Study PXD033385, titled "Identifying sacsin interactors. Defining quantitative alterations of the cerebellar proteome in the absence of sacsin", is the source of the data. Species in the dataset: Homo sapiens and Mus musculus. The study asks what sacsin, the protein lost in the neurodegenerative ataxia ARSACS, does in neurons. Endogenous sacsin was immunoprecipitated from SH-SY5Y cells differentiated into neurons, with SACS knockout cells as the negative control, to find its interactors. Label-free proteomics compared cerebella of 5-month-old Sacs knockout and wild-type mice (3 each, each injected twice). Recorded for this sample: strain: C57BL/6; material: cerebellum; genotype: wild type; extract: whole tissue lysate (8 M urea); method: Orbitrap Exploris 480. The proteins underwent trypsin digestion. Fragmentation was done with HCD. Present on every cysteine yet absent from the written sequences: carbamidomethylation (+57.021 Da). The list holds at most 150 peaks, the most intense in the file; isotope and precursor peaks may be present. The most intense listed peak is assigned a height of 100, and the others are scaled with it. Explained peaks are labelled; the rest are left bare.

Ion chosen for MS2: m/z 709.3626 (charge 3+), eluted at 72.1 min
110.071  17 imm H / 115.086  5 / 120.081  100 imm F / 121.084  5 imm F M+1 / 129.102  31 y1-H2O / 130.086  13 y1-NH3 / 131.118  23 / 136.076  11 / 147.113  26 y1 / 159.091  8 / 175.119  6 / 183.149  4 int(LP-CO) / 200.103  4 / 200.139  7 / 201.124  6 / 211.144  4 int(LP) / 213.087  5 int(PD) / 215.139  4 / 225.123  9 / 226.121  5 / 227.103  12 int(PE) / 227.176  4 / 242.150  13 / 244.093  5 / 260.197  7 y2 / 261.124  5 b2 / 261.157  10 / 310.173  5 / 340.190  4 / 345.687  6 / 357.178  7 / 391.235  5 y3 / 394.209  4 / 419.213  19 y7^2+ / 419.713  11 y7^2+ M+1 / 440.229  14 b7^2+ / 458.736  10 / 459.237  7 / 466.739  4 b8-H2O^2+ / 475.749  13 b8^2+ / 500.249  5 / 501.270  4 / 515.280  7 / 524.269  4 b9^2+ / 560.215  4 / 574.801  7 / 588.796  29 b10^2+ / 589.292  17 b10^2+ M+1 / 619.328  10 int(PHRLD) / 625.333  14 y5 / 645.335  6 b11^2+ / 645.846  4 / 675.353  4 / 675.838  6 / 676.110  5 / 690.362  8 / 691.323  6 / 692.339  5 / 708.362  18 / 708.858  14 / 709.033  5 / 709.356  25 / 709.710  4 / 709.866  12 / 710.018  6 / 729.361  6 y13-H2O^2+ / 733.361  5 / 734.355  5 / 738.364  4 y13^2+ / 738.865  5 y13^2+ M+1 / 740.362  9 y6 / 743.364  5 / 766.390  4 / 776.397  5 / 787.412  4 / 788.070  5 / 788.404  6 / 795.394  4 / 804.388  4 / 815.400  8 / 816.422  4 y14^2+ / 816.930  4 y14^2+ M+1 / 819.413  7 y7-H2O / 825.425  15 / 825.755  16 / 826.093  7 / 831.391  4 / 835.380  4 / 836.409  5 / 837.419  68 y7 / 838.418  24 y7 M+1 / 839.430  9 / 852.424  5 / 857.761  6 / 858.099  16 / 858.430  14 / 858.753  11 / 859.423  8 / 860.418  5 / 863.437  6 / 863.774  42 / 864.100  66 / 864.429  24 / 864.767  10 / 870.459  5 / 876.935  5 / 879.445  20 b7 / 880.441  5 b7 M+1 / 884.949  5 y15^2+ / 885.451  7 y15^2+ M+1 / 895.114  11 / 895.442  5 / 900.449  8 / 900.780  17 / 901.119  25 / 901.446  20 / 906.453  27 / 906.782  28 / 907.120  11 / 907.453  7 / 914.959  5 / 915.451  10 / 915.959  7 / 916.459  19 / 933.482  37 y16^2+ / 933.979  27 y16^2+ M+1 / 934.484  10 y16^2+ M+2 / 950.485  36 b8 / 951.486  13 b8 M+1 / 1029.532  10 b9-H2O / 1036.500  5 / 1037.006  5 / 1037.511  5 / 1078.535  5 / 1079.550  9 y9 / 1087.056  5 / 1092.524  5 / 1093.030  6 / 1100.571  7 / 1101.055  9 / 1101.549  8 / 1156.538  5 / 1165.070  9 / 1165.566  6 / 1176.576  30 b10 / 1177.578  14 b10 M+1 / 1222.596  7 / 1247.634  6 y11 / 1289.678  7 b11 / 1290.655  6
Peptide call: [+42.0106]-AFPHRLDAPELPDFSMLK 99%
Modified residues: acetylation on the N-terminus | Mass error: -0.3 ppm | Intensity explained: 44% | Cleavages seen: 14 of 17 | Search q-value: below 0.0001 | From protein: Vacuolar protein sorting-associated protein 33B (Vps33b, P59016) | Taxon: Mus musculus | Precursor neutral mass: 2125.066 Da